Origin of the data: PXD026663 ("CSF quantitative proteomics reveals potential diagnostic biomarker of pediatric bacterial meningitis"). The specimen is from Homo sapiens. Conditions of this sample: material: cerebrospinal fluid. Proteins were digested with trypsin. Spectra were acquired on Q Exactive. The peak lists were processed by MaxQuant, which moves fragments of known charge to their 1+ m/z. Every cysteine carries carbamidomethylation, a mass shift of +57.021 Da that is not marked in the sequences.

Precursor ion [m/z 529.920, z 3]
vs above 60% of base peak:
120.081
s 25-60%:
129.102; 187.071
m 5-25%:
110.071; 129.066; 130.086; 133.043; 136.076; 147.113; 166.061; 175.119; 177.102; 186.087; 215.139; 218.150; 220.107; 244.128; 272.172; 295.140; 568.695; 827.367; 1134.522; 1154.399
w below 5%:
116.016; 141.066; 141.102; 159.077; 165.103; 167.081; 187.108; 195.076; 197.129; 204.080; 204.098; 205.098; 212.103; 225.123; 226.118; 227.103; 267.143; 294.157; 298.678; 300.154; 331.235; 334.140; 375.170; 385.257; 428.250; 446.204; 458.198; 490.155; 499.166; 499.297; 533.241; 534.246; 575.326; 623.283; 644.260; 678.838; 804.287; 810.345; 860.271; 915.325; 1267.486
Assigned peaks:
m/z 204.098: y2
m/z 244.128: b2
m/z 375.170: b3
m/z 446.204: b4
m/z 533.241: b5
m/z 810.345: b7
m/z 534.246: b9++
m/z 186.087: y2-H2O
m/z 187.071: y2-NH3
m/z 334.140: y3-NH3
m/z 226.118: b2-H2O
m/z 227.103: b2-NH3
m/z 300.154: int. ELG
m/z 428.250: int. KELG
m/z 120.081: immonium F
m/z 136.076: immonium Y
Best match: KDMASNYKELGFQG
Estimated probability: 0.99
PTMs: none
Cleavages seen: 7 of 13
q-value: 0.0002
Precursor neutral mass: 1586.738 Da